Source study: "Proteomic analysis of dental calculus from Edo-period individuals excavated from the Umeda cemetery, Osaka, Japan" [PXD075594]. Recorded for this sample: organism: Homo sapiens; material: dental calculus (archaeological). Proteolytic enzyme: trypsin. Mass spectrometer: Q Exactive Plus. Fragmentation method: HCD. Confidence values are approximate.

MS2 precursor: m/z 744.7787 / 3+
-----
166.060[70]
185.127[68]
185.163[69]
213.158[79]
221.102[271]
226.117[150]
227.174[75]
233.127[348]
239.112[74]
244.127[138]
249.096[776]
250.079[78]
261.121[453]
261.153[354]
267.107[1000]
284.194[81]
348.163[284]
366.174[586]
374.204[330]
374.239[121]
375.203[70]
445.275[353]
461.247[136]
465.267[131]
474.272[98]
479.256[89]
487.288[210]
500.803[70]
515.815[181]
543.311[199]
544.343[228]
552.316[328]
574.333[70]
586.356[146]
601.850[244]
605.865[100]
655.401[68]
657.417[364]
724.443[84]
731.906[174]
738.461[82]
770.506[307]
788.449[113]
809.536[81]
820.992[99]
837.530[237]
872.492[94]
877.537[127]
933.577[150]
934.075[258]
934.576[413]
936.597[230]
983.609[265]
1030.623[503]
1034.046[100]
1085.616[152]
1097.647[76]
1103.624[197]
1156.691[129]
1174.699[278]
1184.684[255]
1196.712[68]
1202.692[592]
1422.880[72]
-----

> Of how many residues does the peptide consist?
A total of 20 residues.

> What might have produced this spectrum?
#1 EHVLLARQVGVPYILVALNK - secure

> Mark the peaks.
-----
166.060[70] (?)
185.127[68] (internal-LA)
185.163[69] (internal-VL-CO)
213.158[79] (internal-VL)
221.102[271] (?)
226.117[150] (?)
227.174[75] (internal-LL)
233.127[348] (internal-PY-CO)
239.112[74] (a2+)
244.127[138] (y2-NH3+)
249.096[776] (b2-H2O+)
250.079[78] (?)
261.121[453] (internal-PY)
261.153[354] (y2+)
267.107[1000] (b2+)
284.194[81] (internal-LVA)
348.163[284] (b3-H2O+)
366.174[586] (b3+)
374.204[330] (internal-PYI)
374.239[121] (y3+)
375.203[70] (?)
445.275[353] (y4+)
461.247[136] (b4-H2O+)
465.267[131] (b8-H2O++)
474.272[98] (b8++)
479.256[89] (b4+)
487.288[210] (internal-PYIL)
500.803[70] (?)
515.815[181] (y9++)
543.311[199] (b10-H2O++)
544.343[228] (y5+)
552.316[328] (b10++)
574.333[70] (b5-H2O+)
586.356[146] (internal-PYILV)
601.850[244] (b11++)
605.865[100] (?)
655.401[68] (?)
657.417[364] (?)
724.443[84] (?)
731.906[174] (b13++)
738.461[82] (?)
770.506[307] (y7+)
788.449[113] (b14++)
809.536[81] (?)
820.992[99] (y15++)
837.530[237] (?)
872.492[94] (?)
877.537[127] (y16++)
933.577[150] (y8+)
934.075[258] (y17++)
934.576[413] (y17++ M+1)
936.597[230] (?)
983.609[265] (y18++)
1030.623[503] (y9+)
1034.046[100] (?)
1085.616[152] (b10-H2O+)
1097.647[76] (?)
1103.624[197] (b10+)
1156.691[129] (?)
1174.699[278] (a11+)
1184.684[255] (b11-H2O+)
1196.712[68] (?)
1202.692[592] (b11+)
1422.880[72] (?)
-----

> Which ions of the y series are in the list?
y2, y3, y4, y5, y7, y8, y9, y15, y16, y17 and y18.

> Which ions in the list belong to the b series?
b2, b3, b4, b8, b10, b11, b13 and b14.